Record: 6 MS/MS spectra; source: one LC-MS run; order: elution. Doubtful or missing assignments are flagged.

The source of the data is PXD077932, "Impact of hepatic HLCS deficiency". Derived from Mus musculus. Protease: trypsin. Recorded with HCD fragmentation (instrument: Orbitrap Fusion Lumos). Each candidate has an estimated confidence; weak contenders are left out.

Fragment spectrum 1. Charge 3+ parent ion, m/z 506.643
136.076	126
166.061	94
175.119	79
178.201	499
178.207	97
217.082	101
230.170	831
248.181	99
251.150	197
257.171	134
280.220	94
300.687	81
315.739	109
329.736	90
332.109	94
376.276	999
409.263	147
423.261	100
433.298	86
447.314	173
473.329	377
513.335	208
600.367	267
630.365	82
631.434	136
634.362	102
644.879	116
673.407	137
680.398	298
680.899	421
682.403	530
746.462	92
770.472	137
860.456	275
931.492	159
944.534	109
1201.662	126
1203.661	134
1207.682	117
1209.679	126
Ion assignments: cleaved tag at 230.170, b2++ at 329.736, y1 at 376.276, y3 at 634.362, y5 at 860.456, y6 at 931.492
Suggested sequence: [+229.1629]-K[+229.1629]APEEEK[+229.1629] - uncertain

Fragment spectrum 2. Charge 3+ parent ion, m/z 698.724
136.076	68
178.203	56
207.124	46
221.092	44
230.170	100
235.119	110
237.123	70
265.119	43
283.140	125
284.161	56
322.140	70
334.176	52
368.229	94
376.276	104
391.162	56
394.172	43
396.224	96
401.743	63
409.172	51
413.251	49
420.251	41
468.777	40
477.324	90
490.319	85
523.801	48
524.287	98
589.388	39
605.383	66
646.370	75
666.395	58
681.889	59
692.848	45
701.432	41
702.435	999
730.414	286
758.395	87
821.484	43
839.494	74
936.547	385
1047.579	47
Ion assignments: none made
Suggested sequence: unidentified

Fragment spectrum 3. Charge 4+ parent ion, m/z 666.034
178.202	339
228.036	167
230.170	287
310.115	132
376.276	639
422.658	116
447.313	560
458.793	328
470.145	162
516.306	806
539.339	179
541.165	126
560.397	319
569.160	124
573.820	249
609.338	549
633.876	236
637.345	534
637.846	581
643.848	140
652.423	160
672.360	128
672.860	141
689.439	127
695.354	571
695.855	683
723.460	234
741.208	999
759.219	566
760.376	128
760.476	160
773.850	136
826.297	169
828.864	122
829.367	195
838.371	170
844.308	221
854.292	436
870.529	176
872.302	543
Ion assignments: none made
Suggested sequence: unassigned

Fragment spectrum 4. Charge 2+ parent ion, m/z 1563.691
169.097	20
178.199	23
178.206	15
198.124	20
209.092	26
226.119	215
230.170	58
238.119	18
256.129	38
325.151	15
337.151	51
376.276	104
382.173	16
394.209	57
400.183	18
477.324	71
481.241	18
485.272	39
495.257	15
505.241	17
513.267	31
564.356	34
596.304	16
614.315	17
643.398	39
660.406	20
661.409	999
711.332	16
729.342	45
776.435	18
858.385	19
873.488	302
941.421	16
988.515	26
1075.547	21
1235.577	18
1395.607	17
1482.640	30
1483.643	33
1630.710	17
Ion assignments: int(PA) at 169.097, int(PQ-CO) at 198.124, int(PQ) at 226.119, cleaved tag at 230.170, int(PAS-H2O) at 238.119, int(PAS) at 256.129, y1 at 376.276, int(PQPA) at 394.209, int(PASSG) at 400.183, y2 at 477.324, int(PQPAS) at 481.241, int(PASSGL) at 513.267, y3 at 564.356, y4-H2O at 643.398, y4 at 661.409, y5 at 776.435, y6 at 873.488, y7 at 988.515, y8 at 1075.547, y9 at 1235.577, y10 at 1395.607, y11 at 1482.640, y11 isotope at 1483.643
Suggested sequence: [+42.0106]-AEPQPASSGLTDETAFSC[+57.0215]C[+57.0215]SDPDPSTK[+229.1629] - probable
Molecular formula: C126[13C]4H201N32[15N]O52S2
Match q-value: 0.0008
Protein's organism: Mus musculus

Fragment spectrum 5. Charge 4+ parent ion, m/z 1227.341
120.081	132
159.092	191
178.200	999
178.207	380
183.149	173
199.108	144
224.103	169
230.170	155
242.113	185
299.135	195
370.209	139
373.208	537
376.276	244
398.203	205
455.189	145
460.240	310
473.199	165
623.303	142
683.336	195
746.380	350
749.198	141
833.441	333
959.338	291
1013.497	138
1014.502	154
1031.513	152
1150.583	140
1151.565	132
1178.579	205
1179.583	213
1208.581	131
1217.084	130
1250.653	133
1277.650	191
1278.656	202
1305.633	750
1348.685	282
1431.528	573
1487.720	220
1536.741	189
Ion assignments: none made
Suggested sequence: no confident match

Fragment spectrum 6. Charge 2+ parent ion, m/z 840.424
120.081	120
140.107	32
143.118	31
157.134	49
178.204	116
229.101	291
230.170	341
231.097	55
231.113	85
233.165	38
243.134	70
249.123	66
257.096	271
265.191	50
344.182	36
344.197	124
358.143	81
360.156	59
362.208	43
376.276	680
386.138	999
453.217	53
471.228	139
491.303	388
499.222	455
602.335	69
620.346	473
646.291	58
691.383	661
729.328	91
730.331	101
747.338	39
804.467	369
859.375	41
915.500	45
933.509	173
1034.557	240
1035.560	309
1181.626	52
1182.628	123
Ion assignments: none made
Suggested sequence: unassigned